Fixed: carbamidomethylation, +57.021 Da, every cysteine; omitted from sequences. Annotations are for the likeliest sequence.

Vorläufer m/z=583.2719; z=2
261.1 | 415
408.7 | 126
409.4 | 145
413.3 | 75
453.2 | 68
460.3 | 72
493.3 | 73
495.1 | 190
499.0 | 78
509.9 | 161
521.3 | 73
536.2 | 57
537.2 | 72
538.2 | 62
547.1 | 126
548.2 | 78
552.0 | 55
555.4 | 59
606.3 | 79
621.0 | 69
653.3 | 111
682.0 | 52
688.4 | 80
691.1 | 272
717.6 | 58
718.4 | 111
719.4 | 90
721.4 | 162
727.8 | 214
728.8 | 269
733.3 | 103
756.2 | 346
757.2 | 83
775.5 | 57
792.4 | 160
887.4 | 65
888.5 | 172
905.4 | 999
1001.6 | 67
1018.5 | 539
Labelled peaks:
905.4  b_8
1018.5  b_9
261.1  y_2
721.4  b_6
792.4  b_7
688.4  y_6
606.3  b_5
460.3  b_4-H2O
1001.6  b_9-NH3
887.4  b_8-H2O
Top candidate: NSEFQDAILE - almost certain, 99%
Modified residues: none
Calculated monoisotopic mass: 1164.5299 Da
Explained intensity: 43%
Cleavages seen: 6 of 9
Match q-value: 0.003
Taxon: Schizosaccharomyces pombe
Measured neutral mass: 1164.529 Da
Residues whose order the peaks leave open: N1-F4

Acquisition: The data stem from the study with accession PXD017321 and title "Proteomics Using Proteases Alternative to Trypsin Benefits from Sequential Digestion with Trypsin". Sample from Schizosaccharomyces pombe OY26. Conditions of this sample: strain: oy26; material: whole cell lysate; extract: in-gel digest with GluC. Protease: Glu-C. Which instrument and fragmentation? LTQ Orbitrap Elite and CID. Fragment masses are of low resolution, good to about 0.5 m/z.